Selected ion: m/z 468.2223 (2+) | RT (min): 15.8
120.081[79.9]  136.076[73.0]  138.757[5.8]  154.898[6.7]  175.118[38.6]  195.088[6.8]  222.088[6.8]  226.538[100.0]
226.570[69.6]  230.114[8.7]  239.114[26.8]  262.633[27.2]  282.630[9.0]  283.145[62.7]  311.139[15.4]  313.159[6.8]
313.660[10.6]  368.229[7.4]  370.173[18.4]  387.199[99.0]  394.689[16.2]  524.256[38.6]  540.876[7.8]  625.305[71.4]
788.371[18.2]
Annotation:
m/z 387.199: y3
m/z 120.081: imm. F
m/z 136.076: imm. Y
m/z 625.305: y5
m/z 283.145: a2
m/z 175.118: y1
m/z 524.256: y4
m/z 262.633: y4++
m/z 239.114: internal-TH
m/z 370.173: y3-NH3
m/z 788.371: y6
m/z 394.689: y6++
m/z 311.139: b2
m/z 313.159: y5++
Shortlist:
* FYTHPDR - 98%
Elemental formula: C43H58N12O12
Explained intensity: 71%
Taxon: Fervidobacterium changbaicum
Precursor neutral mass: 934.430 Da

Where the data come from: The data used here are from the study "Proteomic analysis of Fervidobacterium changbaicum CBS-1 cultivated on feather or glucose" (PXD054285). The material is from Fervidobacterium changbaicum. Digestion of the proteins employed trypsin. Run on Orbitrap Exploris 480.